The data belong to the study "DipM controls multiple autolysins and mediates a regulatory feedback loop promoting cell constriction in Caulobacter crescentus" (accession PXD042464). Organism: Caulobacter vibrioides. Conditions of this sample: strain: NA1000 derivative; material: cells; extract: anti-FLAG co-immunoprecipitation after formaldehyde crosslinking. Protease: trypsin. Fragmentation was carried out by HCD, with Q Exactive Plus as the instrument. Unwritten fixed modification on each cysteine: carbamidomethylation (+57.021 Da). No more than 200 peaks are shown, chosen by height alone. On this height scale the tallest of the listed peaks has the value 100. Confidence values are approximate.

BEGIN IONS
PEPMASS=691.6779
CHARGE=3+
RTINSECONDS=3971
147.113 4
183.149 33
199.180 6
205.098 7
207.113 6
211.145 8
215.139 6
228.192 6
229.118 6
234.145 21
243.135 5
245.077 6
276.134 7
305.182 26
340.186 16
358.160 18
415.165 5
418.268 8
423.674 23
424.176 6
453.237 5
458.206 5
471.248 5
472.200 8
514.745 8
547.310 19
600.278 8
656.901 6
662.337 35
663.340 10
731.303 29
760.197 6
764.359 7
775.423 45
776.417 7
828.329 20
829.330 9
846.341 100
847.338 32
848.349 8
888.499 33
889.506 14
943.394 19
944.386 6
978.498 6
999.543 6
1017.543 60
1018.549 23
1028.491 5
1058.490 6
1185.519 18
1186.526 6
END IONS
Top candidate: MDREAQDPIELLDEIASK
Assignment confidence: 0.99
Modified residues: none; Calculated monoisotopic mass: 2072.0096 Da; Precursor mass error: +1.1 ppm; Intensity explained: 82%; Bond coverage: 11 of 17; Protein match: Peptide chain release factor 3 (prfC, A0A0H3C769); Position in protein: 143-160; Species: Caulobacter vibrioides; Precursor neutral mass: 2072.012 Da; Order not shown by the fragments: M1-D7
Peak identities: b7 (846.341), y9 (1017.543), y7 (775.423), y6 (662.337), internal PI-CO (183.149), y8 (888.499), b7+i (847.338), y3 (305.182), y9+i (1018.549), b7²⁺ (423.674), y2 (234.145), b7-H2O (828.329), y5 (547.310), b8 (943.394), b10 (1185.519), internal LDE (358.160), internal PIE (340.186), y8+i (889.506), y6+i (663.340), b7-H2O+i (829.330), y4 (418.268), internal PI (211.145), b8²⁺ (472.200), b10+i (1186.526), y9-H2O (999.543), b7²⁺+i (424.176), internal LD (229.118), internal IE-CO (215.139), internal DE (245.077), internal ELLD (471.248), internal IE (243.135), b7-NH3²⁺ (415.165), y1 (147.113)